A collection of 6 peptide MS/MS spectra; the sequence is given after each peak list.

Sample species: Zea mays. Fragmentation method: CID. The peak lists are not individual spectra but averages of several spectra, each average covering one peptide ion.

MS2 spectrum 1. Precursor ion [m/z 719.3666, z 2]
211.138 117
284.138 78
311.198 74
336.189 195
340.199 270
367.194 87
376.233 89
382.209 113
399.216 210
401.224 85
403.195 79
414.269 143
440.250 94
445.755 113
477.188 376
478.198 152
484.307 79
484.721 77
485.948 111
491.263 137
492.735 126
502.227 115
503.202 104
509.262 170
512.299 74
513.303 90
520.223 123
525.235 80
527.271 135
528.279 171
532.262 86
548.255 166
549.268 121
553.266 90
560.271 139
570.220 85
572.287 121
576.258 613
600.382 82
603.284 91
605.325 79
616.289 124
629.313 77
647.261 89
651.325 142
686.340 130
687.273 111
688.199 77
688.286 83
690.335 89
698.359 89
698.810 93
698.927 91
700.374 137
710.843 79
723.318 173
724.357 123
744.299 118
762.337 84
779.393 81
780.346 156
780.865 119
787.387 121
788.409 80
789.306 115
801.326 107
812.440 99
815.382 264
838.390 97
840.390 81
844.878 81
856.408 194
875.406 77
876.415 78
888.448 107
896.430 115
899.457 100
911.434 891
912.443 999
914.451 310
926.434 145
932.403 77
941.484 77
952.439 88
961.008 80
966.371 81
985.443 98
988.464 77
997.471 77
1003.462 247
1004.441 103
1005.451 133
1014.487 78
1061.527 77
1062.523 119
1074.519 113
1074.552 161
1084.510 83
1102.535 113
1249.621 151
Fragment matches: [(336.189, "y3"), (651.325, "y6"), (911.434, "y8"), (399.216, "b4"), (527.271, "b5"), (787.387, "b7"), (1003.462, "b9"), (1102.535, "b10"), (1249.621, "b11"), (509.262, "b5-H2O"), (856.408, "b8-H2O"), (985.443, "b9-H2O"), (1084.510, "b10-H2O"), (1074.519, "a10"), (710.843, "prec-NH3 2+"), (440.250, "int(TPLQ)"), (477.188, "int(PYSE)"), (576.258, "int(PYSEV)"), (686.340, "int(PLQPYS)"), (723.318, "int(PYSEVF)"), (478.198, "int(PYSE) isotope"), (912.443, "y8 isotope")]
Ranking:
1. STPLQPYSEVFGL | 99%
Monoisotopic mass: 1436.7187 Da

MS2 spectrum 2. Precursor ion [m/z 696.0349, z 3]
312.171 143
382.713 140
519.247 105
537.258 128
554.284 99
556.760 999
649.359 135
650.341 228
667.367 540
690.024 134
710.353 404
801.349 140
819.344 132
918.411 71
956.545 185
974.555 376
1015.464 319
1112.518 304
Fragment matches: [(312.171, "y2"), (819.344, "y6"), (918.411, "y7"), (1015.464, "y8"), (1112.518, "y9"), (556.760, "y9 2+"), (710.353, "y12 2+"), (554.284, "b5"), (667.367, "b6"), (974.555, "b9"), (537.258, "b5-NH3"), (649.359, "b6-H2O"), (650.341, "b6-NH3"), (956.545, "b9-H2O"), (690.024, "prec-H2O 3+")]
Ranking:
1. QPLSQLPPLPPVFMNDHR | 90%
Monoisotopic mass: 2085.0830 Da

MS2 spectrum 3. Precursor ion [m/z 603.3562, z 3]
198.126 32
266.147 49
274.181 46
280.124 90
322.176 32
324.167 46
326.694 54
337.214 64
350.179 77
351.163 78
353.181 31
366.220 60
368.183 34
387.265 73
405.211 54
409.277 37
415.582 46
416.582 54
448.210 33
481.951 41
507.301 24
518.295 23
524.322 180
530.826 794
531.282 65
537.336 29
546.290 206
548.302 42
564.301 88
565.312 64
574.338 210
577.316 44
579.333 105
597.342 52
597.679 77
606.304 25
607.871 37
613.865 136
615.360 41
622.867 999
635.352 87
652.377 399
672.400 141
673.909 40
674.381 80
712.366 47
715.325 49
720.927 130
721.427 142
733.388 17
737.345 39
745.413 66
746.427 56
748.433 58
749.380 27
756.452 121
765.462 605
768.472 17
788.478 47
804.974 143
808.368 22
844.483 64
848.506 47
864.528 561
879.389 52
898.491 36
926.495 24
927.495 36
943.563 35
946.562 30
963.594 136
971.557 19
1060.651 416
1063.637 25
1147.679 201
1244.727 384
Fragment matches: [(274.181, "y2"), (387.265, "y3"), (524.322, "y4"), (652.377, "y5"), (326.694, "y5 2+"), (765.462, "y6"), (864.528, "y7"), (963.594, "y8"), (1060.651, "y9"), (530.826, "y9 2+"), (1147.679, "y10"), (574.338, "y10 2+"), (1244.727, "y11"), (622.867, "y11 2+"), (672.400, "y12 2+"), (720.927, "y13 2+"), (756.452, "y14 2+"), (804.974, "y15 2+"), (368.183, "b4"), (564.301, "b6"), (507.301, "y4-NH3"), (635.352, "y5-NH3"), (748.433, "y6-NH3"), (946.562, "y8-NH3"), (613.865, "y11-H2O 2+"), (280.124, "b3-NH3"), (350.179, "b4-H2O"), (351.163, "b4-NH3"), (448.210, "b5-NH3"), (546.290, "b6-H2O"), (926.495, "b10-H2O"), (597.342, "prec-H2O 3+"), (597.679, "prec-NH3 3+"), (266.147, "int(PAP)"), (409.277, "int(PVVL)"), (537.336, "int(PVVLQ)"), (674.381, "int(PVVLQH)"), (565.312, "b6 isotope"), (721.427, "y13 2+ isotope")]
Ranking:
1. QAPAPVPSPVVLQHIVR | 99%
Monoisotopic mass: 1807.0468 Da

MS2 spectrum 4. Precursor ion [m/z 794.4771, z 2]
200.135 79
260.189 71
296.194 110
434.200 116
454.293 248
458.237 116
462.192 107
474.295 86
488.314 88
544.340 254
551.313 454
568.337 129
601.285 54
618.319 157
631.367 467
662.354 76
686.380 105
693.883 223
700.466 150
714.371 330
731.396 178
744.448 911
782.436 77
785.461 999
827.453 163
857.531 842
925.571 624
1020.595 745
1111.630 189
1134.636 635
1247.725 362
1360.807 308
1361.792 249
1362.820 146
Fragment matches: [(260.189, "y2"), (544.340, "y5"), (631.367, "y6"), (744.448, "y7"), (857.531, "y8"), (1020.595, "y9"), (1134.636, "y10"), (1247.725, "y11"), (1360.807, "y12"), (454.293, "b4"), (568.337, "b5"), (731.396, "b6"), (551.313, "b5-NH3"), (714.371, "b6-NH3"), (827.453, "b7-NH3"), (200.135, "a2"), (785.461, "prec-H2O 2+"), (1361.792, "y12 isotope")]
Ranking:
1. QVLLNYILSGNLIK | 99%
Monoisotopic mass: 1586.9396 Da

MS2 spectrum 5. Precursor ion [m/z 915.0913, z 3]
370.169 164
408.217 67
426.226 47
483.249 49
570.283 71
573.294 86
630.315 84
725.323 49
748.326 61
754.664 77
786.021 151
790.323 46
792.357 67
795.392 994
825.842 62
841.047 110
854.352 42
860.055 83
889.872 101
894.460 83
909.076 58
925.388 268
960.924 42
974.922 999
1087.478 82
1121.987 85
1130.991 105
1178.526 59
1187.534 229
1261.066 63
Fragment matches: [(370.169, "y3"), (483.249, "y4"), (570.283, "y5"), (795.392, "y8"), (894.460, "y9"), (790.323, "b16 2+"), (825.842, "b17 2+"), (854.352, "b18 2+"), (889.872, "b19 2+"), (925.388, "b20 2+"), (974.922, "b21 2+"), (1087.478, "b24 2+"), (1130.991, "b25 2+"), (1187.534, "b26 2+"), (1261.066, "b27 2+"), (1121.987, "b25-H2O 2+"), (1178.526, "b26-H2O 2+"), (909.076, "prec-H2O 3+"), (426.226, "int(PGASL)"), (573.294, "int(PGASLF)")]
Ranking:
1. SPLDDDGHGTHTSSTAAGAAVPGASLFGF | 90%
Monoisotopic mass: 2742.2522 Da

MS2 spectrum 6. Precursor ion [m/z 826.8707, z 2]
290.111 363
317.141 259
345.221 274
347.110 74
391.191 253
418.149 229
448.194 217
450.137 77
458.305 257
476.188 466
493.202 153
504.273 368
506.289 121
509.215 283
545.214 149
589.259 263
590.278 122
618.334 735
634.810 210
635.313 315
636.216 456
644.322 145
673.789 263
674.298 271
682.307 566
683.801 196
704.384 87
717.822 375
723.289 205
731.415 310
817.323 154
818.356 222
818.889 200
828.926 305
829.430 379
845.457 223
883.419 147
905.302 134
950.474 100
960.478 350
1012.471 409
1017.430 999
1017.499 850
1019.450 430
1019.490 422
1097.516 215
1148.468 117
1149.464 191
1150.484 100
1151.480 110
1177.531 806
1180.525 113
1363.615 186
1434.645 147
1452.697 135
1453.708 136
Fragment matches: [(345.221, "y3"), (458.305, "y4"), (618.334, "y5"), (731.415, "y6"), (845.457, "y7"), (960.478, "y8"), (1017.499, "y9"), (1177.531, "y10"), (589.259, "y10 2+"), (1363.615, "y11"), (682.307, "y11 2+"), (1434.645, "y12"), (717.822, "y12 2+"), (290.111, "b3"), (476.188, "b4"), (636.216, "b5"), (673.789, "y11-NH3 2+"), (448.194, "a4"), (818.356, "prec-NH3 2+"), (347.110, "int(WC(+57.02))"), (418.149, "int(AWC(+57.02))"), (674.298, "y11-NH3 2+ isotope")]
Ranking:
1. SMAWC(+57.02)GDNIC(+57.02)LGIR | 99%
Monoisotopic mass: 1651.7269 Da